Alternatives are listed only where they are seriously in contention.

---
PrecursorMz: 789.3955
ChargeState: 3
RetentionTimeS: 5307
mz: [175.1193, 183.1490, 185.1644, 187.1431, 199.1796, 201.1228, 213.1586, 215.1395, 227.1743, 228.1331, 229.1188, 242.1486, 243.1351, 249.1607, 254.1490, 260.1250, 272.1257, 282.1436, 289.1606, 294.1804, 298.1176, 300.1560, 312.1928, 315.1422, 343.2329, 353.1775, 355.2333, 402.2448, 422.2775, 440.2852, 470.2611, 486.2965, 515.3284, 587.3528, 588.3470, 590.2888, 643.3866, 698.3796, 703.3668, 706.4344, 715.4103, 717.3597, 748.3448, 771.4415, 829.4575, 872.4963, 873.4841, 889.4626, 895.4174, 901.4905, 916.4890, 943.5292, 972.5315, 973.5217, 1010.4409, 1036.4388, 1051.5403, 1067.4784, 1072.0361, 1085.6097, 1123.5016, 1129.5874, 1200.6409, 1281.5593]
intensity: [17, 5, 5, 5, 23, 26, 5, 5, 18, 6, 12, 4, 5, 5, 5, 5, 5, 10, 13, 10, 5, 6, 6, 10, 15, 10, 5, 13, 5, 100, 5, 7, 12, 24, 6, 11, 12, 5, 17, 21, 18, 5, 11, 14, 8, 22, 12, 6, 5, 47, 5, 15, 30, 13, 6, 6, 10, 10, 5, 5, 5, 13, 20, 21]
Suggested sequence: LLQDYDFDGVDLAWQFPPVK (firm)
Chemical formula: C113H160N24O32
Precursor error: +0.7 ppm
Matched intensity: 49%
Backbone bonds with an ion: 14 of 19
Protein match: GH18 domain-containing protein (100115837, A0A7M7G1W5)
Position in protein: 145-164
Annotated peaks: 343.2329 = y3 | 440.2852 = y4 | 587.3528 = y5 | 294.1804 = y5^2+ | 715.4103 = y6 | 901.4905 = y7 | 972.5315 = y8 | 1085.6097 = y9 | 1200.6409 = y10 | 227.1743 = b2 | 355.2333 = b3 | 470.2611 = b4 | 748.3448 = b6 | 895.4174 = b7 | 1010.4409 = b8 | 1281.5593 = b11 | 422.2775 = y4-H2O | 698.3796 = y6-NH3 | 199.1796 = a2 | 242.1486 = int. LQ | 272.1257 = int. DGV | 315.1422 = int. WQ
Another precursor seems to contribute: EVAAFAQFGSDLDAATQQLLNR/3 at m/z 789.06, with 175.1193 = y1 | 229.1188 = b2 | 289.1606 = y2 | 300.1560 = b3 | 402.2448 = y3 | 515.3284 = y4 | 643.3866 = y5 | 771.4415 = y6 | 872.4963 = y7 | 943.5292 = y8 | 1123.5016 = b11 | 1129.5874 = y10

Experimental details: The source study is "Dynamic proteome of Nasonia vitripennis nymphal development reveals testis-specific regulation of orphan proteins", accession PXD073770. Source organism: Nasonia vitripennis. Proteins were cut into peptides with trypsin. MS instrument: Q Exactive HF.